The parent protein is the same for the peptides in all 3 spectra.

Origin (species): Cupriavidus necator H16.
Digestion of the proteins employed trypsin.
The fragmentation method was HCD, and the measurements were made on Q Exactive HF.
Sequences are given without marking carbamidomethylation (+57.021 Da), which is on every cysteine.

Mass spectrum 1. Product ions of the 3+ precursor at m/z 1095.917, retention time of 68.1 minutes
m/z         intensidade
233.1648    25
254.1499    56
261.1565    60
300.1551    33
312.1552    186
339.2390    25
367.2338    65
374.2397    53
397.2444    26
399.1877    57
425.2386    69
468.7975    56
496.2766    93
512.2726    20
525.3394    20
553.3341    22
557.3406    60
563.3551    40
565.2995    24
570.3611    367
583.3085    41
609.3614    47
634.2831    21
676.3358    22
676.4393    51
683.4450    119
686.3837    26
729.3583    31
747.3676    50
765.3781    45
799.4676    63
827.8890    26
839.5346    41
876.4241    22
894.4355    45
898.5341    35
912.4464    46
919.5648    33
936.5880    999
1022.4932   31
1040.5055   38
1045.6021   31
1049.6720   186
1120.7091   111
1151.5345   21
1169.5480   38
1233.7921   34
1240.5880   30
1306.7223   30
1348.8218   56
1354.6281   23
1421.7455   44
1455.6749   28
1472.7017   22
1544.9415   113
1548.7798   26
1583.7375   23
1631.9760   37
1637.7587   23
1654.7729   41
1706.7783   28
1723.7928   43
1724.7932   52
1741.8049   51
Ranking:
1. IFSGTSTAFGAEANTQASPVDLALPGVLPVLNK 99%
Interpreted peaks:
y9 936.5880
y5 570.3611
internal PVD 312.1552
y10 1049.6720
y6 683.4450
y15 1544.9415
y11 1120.7091
internal PVDLA 496.2766
internal PVDL 425.2386
internal LPGV 367.2338
b2 261.1565
internal SPVD 399.1877
y9++ 468.7975
internal PGV 254.1499
y13 1348.8218
y3 374.2397
b18-H2O M+1 1724.7932
b18 1741.8049
b8-H2O 747.3676
internal PVDLAL 609.3614
b9 912.4464
b8 765.3781
b9-H2O 894.4355
b18-H2O 1723.7928
y8 839.5346
b17 1654.7729
internal PGVLPV 563.3551
b11 1040.5055
b12 1169.5480
y16 1631.9760
y12 1233.7921
internal DLA 300.1551
y9-NH3 919.5648
b11-H2O 1022.4932
b13 1240.5880
b15 1455.6749
a2 233.1648
b16 1583.7375
b14 1354.6281
b17-NH3 1637.7587
y5-NH3 553.3341
b7-H2O 676.3358
b12-H2O 1151.5345
y10++ 525.3394

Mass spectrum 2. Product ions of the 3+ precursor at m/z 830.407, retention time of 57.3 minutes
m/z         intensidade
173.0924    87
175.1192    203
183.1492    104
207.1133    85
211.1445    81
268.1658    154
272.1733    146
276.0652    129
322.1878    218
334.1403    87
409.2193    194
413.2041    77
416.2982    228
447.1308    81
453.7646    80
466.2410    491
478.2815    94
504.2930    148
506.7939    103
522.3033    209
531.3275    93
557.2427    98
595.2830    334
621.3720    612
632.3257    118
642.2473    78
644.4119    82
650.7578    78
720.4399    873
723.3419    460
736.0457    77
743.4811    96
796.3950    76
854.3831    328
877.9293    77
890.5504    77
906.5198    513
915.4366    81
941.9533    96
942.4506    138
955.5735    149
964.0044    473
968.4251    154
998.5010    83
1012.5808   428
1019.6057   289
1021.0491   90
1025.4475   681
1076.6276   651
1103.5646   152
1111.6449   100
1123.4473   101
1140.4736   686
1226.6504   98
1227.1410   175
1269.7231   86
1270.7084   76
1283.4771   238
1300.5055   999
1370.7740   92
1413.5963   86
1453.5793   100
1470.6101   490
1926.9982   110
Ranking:
1. ALHSLVVWLGICDGNMQEGSFR 99%
Interpreted peaks:
y11 1300.5055
b7 720.4399
y10 1140.4736
y9 1025.4475
b10 1076.6276
b6 621.3720
b8 906.5198
y4 466.2410
y13 1470.6101
y6 723.3419
y5 595.2830
y7 854.3831
b9 1019.6057
y11-NH3 1283.4771
b3 322.1878
b5 522.3033
y1 175.1192
b4 409.2193
y8 968.4251
b5-H2O 504.2930
internal CD 276.0652
y10-NH3 1123.4473
y13-NH3 1453.5793
y12 1413.5963
internal CDGN 447.1308
b8++ 453.7646
y11++ 650.7578
y11-NH3++ 642.2473

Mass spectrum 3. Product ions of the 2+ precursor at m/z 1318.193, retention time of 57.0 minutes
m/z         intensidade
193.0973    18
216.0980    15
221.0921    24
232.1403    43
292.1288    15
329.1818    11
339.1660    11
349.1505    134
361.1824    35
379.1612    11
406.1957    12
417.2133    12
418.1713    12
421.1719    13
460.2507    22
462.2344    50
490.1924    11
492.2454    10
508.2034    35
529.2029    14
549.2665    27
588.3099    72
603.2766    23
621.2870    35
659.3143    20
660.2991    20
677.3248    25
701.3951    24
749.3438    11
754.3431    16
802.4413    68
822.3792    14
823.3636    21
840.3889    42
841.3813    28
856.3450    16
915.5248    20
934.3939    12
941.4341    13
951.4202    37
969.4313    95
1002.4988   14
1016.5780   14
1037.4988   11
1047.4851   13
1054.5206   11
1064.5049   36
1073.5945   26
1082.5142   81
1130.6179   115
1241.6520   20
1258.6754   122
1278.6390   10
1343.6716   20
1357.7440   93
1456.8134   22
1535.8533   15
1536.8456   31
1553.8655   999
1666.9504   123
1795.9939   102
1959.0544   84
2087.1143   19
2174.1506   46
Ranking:
1. GYQISQYEIPVVQGGTITIQVEGR 99%
Interpreted peaks:
y15 1553.8655
b3 349.1505
y16 1666.9504
y12 1258.6754
y11 1130.6179
y17 1795.9939
b8 969.4313
y13 1357.7440
y18 1959.0544
b9 1082.5142
y5 588.3099
y7 802.4413
b4 462.2344
y20 2174.1506
y2 232.1403
b7 840.3889
b8-H2O 951.4202
b9-H2O 1064.5049
y3 361.1824
internal SQYE 508.2034
y15-NH3 1536.8456
b5 549.2665
y10 1073.5945
b6 677.3248
b2 221.0921
y6 701.3951
y4 460.2507
y14 1456.8134
b7-NH3 823.3636
b6-NH3 660.2991
y12-NH3 1241.6520
y8 915.5248
b6-H2O 659.3143
y19 2087.1143
a2 193.0973
y15-H2O 1535.8533
internal YQ 292.1288
internal SQ 216.0980
b7-H2O 822.3792
y9 1016.5780
internal QYE 421.1719
a8 941.4341
internal YEI 406.1957
a9 1054.5206
internal QIS 329.1818
internal SQY 379.1612
b11 1278.6390
internal YQIS 492.2454

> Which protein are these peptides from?
Aspartyl/glutamyl-tRNA(Asn/Gln) amidotransferase subunit B (gatB, Q0KFG1).

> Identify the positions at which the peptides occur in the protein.
IFSGTSTAFGAEANTQASPVDLALPGVLPVLNK (21-53), GYQISQYEIPVVQGGTITIQVEGR (89-112), ALHSLVVWLGICDGNMQEGSFR (176-197).

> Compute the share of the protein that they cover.
Covered residues: 79/485 (16%).